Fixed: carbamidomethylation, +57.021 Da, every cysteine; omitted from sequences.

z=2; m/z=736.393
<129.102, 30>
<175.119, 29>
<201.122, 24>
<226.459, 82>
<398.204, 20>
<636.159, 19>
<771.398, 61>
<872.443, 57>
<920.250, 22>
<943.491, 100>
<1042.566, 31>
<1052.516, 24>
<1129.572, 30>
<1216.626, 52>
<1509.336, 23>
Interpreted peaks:
ion	m/z
y1	175.119
y6	771.398
y7	872.443
y8	943.491
y9	1042.566
y10	1129.572
y11	1216.626
int(IS)	201.122
Sequences that fit:
- AAISSVATPEQLER (confidence 99%)
Formula: C62H106N18O23
Monoisotopic mass: 1470.7678 Da
Cleavages seen: 7 of 13
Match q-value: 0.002
Neutral mass: 1470.771 Da
Order not shown by the fragments: A1-I3, P9-E13

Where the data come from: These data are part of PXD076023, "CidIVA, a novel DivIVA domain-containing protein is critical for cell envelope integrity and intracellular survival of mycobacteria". FLAG immunoprecipitation from cell lysates; reduction with TCEP, alkylation with iodoacetamide, trypsin digestion 16 h at 37 °C, C18 cleanup; LC-MS/MS on Orbitrap, Proteome Discoverer results. Sample conditions: organism: Mycobacterium smegmatis; material: cell lysate immunoprecipitate; treatment: anti-FLAG pull-down; time: 12 h growth. The proteins underwent trypsin digestion. Mass spectrometer: orbitrap. Fragmentation method: HCD.